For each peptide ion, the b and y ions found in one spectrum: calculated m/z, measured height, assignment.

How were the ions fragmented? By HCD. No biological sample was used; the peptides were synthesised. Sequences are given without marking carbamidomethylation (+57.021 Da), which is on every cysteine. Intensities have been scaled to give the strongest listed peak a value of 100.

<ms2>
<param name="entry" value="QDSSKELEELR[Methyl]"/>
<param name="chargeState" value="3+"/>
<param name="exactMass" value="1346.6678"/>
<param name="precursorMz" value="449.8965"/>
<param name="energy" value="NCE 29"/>
<peakList>
<Peak mass_to_charge="189.1346" y="33" annotation="y1"/>
<Peak mass_to_charge="216.1343" y="11" annotation="y3^2"/>
<Peak mass_to_charge="244.0928" y="6" annotation="b2"/>
<Peak mass_to_charge="280.6556" y="1" annotation="y4^2"/>
<Peak mass_to_charge="302.2187" y="52" annotation="y2"/>
<Peak mass_to_charge="337.1976" y="2" annotation="y5^2"/>
<Peak mass_to_charge="431.2613" y="83" annotation="y3"/>
<Peak mass_to_charge="465.7664" y="15" annotation="y7^2"/>
<Peak mass_to_charge="509.2824" y="16" annotation="y8^2"/>
<Peak mass_to_charge="552.7984" y="34" annotation="y9^2"/>
<Peak mass_to_charge="560.3038" y="100" annotation="y4"/>
<Peak mass_to_charge="610.3119" y="23" annotation="y10^2"/>
<Peak mass_to_charge="673.3879" y="47" annotation="y5"/>
<Peak mass_to_charge="802.4305" y="35" annotation="y6"/>
<Peak mass_to_charge="930.5255" y="2" annotation="y7"/>
</peakList>
</ms2>

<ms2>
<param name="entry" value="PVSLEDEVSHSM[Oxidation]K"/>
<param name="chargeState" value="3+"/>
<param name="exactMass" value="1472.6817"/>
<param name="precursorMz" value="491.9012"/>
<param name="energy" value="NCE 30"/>
<peakList>
<Peak mass_to_charge="147.1128" y="12" annotation="y1"/>
<Peak mass_to_charge="197.1284" y="44" annotation="b2"/>
<Peak mass_to_charge="259.6232" y="7" annotation="y4^2"/>
<Peak mass_to_charge="284.1605" y="17" annotation="b3"/>
<Peak mass_to_charge="294.1482" y="7" annotation="y2"/>
<Peak mass_to_charge="303.1392" y="11" annotation="y5^2"/>
<Peak mass_to_charge="352.6734" y="7" annotation="y6^2"/>
<Peak mass_to_charge="381.1802" y="22" annotation="y3"/>
<Peak mass_to_charge="397.2445" y="7" annotation="b4"/>
<Peak mass_to_charge="417.1947" y="7" annotation="y7^2"/>
<Peak mass_to_charge="474.7082" y="11" annotation="y8^2"/>
<Peak mass_to_charge="518.2391" y="22" annotation="y4"/>
<Peak mass_to_charge="526.2871" y="10" annotation="b5"/>
<Peak mass_to_charge="539.2295" y="23" annotation="y9^2"/>
<Peak mass_to_charge="595.7715" y="22" annotation="y10^2"/>
<Peak mass_to_charge="605.2712" y="62" annotation="y5"/>
<Peak mass_to_charge="639.2875" y="100" annotation="y11^2"/>
<Peak mass_to_charge="641.3141" y="27" annotation="b6"/>
<Peak mass_to_charge="688.8218" y="31" annotation="y12^2"/>
<Peak mass_to_charge="704.3396" y="23" annotation="y6"/>
<Peak mass_to_charge="770.3567" y="22" annotation="b7"/>
<Peak mass_to_charge="833.3822" y="13" annotation="y7"/>
<Peak mass_to_charge="869.4251" y="4" annotation="b8"/>
<Peak mass_to_charge="948.4091" y="28" annotation="y8"/>
<Peak mass_to_charge="1077.4517" y="28" annotation="y9"/>
<Peak mass_to_charge="1190.5358" y="2" annotation="y10"/>
</peakList>
</ms2>

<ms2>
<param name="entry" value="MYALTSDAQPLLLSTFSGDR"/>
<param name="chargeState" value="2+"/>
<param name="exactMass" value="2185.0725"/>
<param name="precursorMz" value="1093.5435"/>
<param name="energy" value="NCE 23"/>
<peakList>
<Peak mass_to_charge="175.1190" y="4" annotation="y1"/>
<Peak mass_to_charge="295.1111" y="5" annotation="b2"/>
<Peak mass_to_charge="347.1674" y="5" annotation="y3"/>
<Peak mass_to_charge="366.1482" y="19" annotation="b3"/>
<Peak mass_to_charge="434.1994" y="11" annotation="y4"/>
<Peak mass_to_charge="479.2323" y="10" annotation="b4"/>
<Peak mass_to_charge="580.2800" y="11" annotation="b5"/>
<Peak mass_to_charge="581.2678" y="10" annotation="y5"/>
<Peak mass_to_charge="667.3120" y="4" annotation="b6"/>
<Peak mass_to_charge="682.3155" y="10" annotation="y6"/>
<Peak mass_to_charge="769.3475" y="41" annotation="y7"/>
<Peak mass_to_charge="782.3389" y="10" annotation="b7"/>
<Peak mass_to_charge="853.3760" y="16" annotation="b8"/>
<Peak mass_to_charge="882.4316" y="31" annotation="y8"/>
<Peak mass_to_charge="910.9731" y="6" annotation="y17^2"/>
<Peak mass_to_charge="946.4916" y="7" annotation="y18^2"/>
<Peak mass_to_charge="981.4346" y="51" annotation="b9"/>
<Peak mass_to_charge="995.5156" y="13" annotation="y9"/>
<Peak mass_to_charge="1028.0233" y="2" annotation="y19^2"/>
<Peak mass_to_charge="1078.4874" y="2" annotation="b10"/>
<Peak mass_to_charge="1108.5997" y="3" annotation="y10"/>
<Peak mass_to_charge="1191.5714" y="5" annotation="b11"/>
<Peak mass_to_charge="1205.6525" y="100" annotation="y11"/>
<Peak mass_to_charge="1304.6555" y="9" annotation="b12"/>
<Peak mass_to_charge="1333.7111" y="17" annotation="y12"/>
<Peak mass_to_charge="1404.7482" y="9" annotation="y13"/>
<Peak mass_to_charge="1417.7396" y="8" annotation="b13"/>
<Peak mass_to_charge="1504.7716" y="1" annotation="b14"/>
<Peak mass_to_charge="1519.7751" y="5" annotation="y14"/>
<Peak mass_to_charge="1606.8071" y="7" annotation="y15"/>
<Peak mass_to_charge="1707.8549" y="4" annotation="y16"/>
</peakList>
</ms2>

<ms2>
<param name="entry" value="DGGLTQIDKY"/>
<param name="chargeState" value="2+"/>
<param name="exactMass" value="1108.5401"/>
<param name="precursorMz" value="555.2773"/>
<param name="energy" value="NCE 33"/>
<peakList>
<Peak mass_to_charge="173.0557" y="34" annotation="b2"/>
<Peak mass_to_charge="182.0812" y="35" annotation="y1"/>
<Peak mass_to_charge="230.0771" y="100" annotation="b3"/>
<Peak mass_to_charge="310.1761" y="37" annotation="y2"/>
<Peak mass_to_charge="343.1612" y="13" annotation="b4"/>
<Peak mass_to_charge="384.2003" y="5" annotation="y6^2"/>
<Peak mass_to_charge="425.2031" y="39" annotation="y3"/>
<Peak mass_to_charge="440.7424" y="1" annotation="y7^2"/>
<Peak mass_to_charge="444.2089" y="11" annotation="b5"/>
<Peak mass_to_charge="538.2871" y="31" annotation="y4"/>
<Peak mass_to_charge="572.2675" y="7" annotation="b6"/>
<Peak mass_to_charge="666.3457" y="19" annotation="y5"/>
<Peak mass_to_charge="685.3515" y="5" annotation="b7"/>
<Peak mass_to_charge="767.3934" y="73" annotation="y6"/>
<Peak mass_to_charge="880.4775" y="9" annotation="y7"/>
<Peak mass_to_charge="928.4734" y="5" annotation="b9"/>
<Peak mass_to_charge="937.4989" y="11" annotation="y8"/>
<Peak mass_to_charge="994.5204" y="2" annotation="y9"/>
</peakList>
</ms2>

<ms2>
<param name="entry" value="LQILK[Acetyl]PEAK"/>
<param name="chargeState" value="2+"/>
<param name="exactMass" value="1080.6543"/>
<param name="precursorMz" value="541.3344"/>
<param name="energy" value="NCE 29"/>
<peakList>
<Peak mass_to_charge="147.1128" y="3" annotation="y1"/>
<Peak mass_to_charge="218.1499" y="7" annotation="y2"/>
<Peak mass_to_charge="242.1499" y="80" annotation="b2"/>
<Peak mass_to_charge="347.1925" y="1" annotation="y3"/>
<Peak mass_to_charge="355.2340" y="16" annotation="b3"/>
<Peak mass_to_charge="364.2211" y="2" annotation="y6^2"/>
<Peak mass_to_charge="420.7631" y="5" annotation="y7^2"/>
<Peak mass_to_charge="444.2453" y="57" annotation="y4"/>
<Peak mass_to_charge="468.3181" y="2" annotation="b4"/>
<Peak mass_to_charge="484.7924" y="2" annotation="y8^2"/>
<Peak mass_to_charge="614.3508" y="26" annotation="y5"/>
<Peak mass_to_charge="638.4236" y="2" annotation="b5"/>
<Peak mass_to_charge="727.4349" y="46" annotation="y6"/>
<Peak mass_to_charge="840.5189" y="100" annotation="y7"/>
<Peak mass_to_charge="968.5775" y="3" annotation="y8"/>
</peakList>
</ms2>

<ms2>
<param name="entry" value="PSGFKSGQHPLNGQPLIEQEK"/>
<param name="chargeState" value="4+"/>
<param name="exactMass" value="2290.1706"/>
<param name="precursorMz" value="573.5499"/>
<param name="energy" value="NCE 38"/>
<peakList>
<Peak mass_to_charge="147.1128" y="26" annotation="y1"/>
<Peak mass_to_charge="185.0921" y="20" annotation="b2"/>
<Peak mass_to_charge="242.1135" y="14" annotation="b3"/>
<Peak mass_to_charge="259.1421" y="2" annotation="b5^2"/>
<Peak mass_to_charge="276.1554" y="17" annotation="y2"/>
<Peak mass_to_charge="389.1819" y="7" annotation="b4"/>
<Peak mass_to_charge="404.2140" y="21" annotation="y3"/>
<Peak mass_to_charge="417.5474" y="4" annotation="b12^3"/>
<Peak mass_to_charge="428.7424" y="26" annotation="y7^2"/>
<Peak mass_to_charge="436.5546" y="10" annotation="b13^3"/>
<Peak mass_to_charge="463.7276" y="41" annotation="b9^2"/>
<Peak mass_to_charge="512.2540" y="12" annotation="b10^2"/>
<Peak mass_to_charge="517.2769" y="12" annotation="b5"/>
<Peak mass_to_charge="533.2566" y="45" annotation="y4"/>
<Peak mass_to_charge="568.7960" y="16" annotation="b11^2"/>
<Peak mass_to_charge="604.3090" y="2" annotation="b6"/>
<Peak mass_to_charge="625.8174" y="17" annotation="b12^2"/>
<Peak mass_to_charge="646.3406" y="100" annotation="y5"/>
<Peak mass_to_charge="654.3282" y="42" annotation="b13^2"/>
<Peak mass_to_charge="661.3304" y="4" annotation="b7"/>
<Peak mass_to_charge="718.3575" y="32" annotation="b14^2"/>
<Peak mass_to_charge="759.4247" y="34" annotation="y6"/>
<Peak mass_to_charge="789.3890" y="9" annotation="b8"/>
<Peak mass_to_charge="856.4775" y="65" annotation="y7"/>
<Peak mass_to_charge="926.4479" y="43" annotation="b9"/>
<Peak mass_to_charge="1903.0032" y="2" annotation="y17"/>
</peakList>
</ms2>

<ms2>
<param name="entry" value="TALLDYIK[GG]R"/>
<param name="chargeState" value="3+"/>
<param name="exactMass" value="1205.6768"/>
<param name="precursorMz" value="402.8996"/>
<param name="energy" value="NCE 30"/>
<peakList>
<Peak mass_to_charge="173.0921" y="61" annotation="b2"/>
<Peak mass_to_charge="175.1190" y="28" annotation="y1"/>
<Peak mass_to_charge="265.6741" y="2" annotation="y3^2"/>
<Peak mass_to_charge="286.1761" y="21" annotation="b3"/>
<Peak mass_to_charge="347.2057" y="8" annotation="y4^2"/>
<Peak mass_to_charge="399.2602" y="4" annotation="b4"/>
<Peak mass_to_charge="417.2568" y="82" annotation="y2"/>
<Peak mass_to_charge="461.2613" y="6" annotation="y6^2"/>
<Peak mass_to_charge="514.2871" y="8" annotation="b5"/>
<Peak mass_to_charge="530.3409" y="47" annotation="y3"/>
<Peak mass_to_charge="677.3505" y="4" annotation="b6"/>
<Peak mass_to_charge="693.4042" y="51" annotation="y4"/>
<Peak mass_to_charge="790.4345" y="5" annotation="b7"/>
<Peak mass_to_charge="808.4312" y="100" annotation="y5"/>
<Peak mass_to_charge="921.5153" y="30" annotation="y6"/>
</peakList>
</ms2>

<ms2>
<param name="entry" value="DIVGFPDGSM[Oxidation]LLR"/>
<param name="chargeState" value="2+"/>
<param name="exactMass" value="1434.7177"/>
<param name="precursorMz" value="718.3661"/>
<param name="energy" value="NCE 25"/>
<peakList>
<Peak mass_to_charge="175.1190" y="3" annotation="y1"/>
<Peak mass_to_charge="229.1183" y="23" annotation="b2"/>
<Peak mass_to_charge="288.2030" y="2" annotation="y2"/>
<Peak mass_to_charge="328.1867" y="9" annotation="b3"/>
<Peak mass_to_charge="385.2082" y="25" annotation="b4"/>
<Peak mass_to_charge="452.7315" y="24" annotation="y8^2"/>
<Peak mass_to_charge="526.2657" y="9" annotation="y9^2"/>
<Peak mass_to_charge="532.2766" y="13" annotation="b5"/>
<Peak mass_to_charge="554.7764" y="1" annotation="y10^2"/>
<Peak mass_to_charge="604.3106" y="15" annotation="y11^2"/>
<Peak mass_to_charge="692.3760" y="6" annotation="y6"/>
<Peak mass_to_charge="807.4029" y="3" annotation="y7"/>
<Peak mass_to_charge="904.4557" y="100" annotation="y8"/>
<Peak mass_to_charge="1051.5240" y="7" annotation="y9"/>
<Peak mass_to_charge="1108.5455" y="30" annotation="y10"/>
<Peak mass_to_charge="1207.6140" y="5" annotation="y11"/>
</peakList>
</ms2>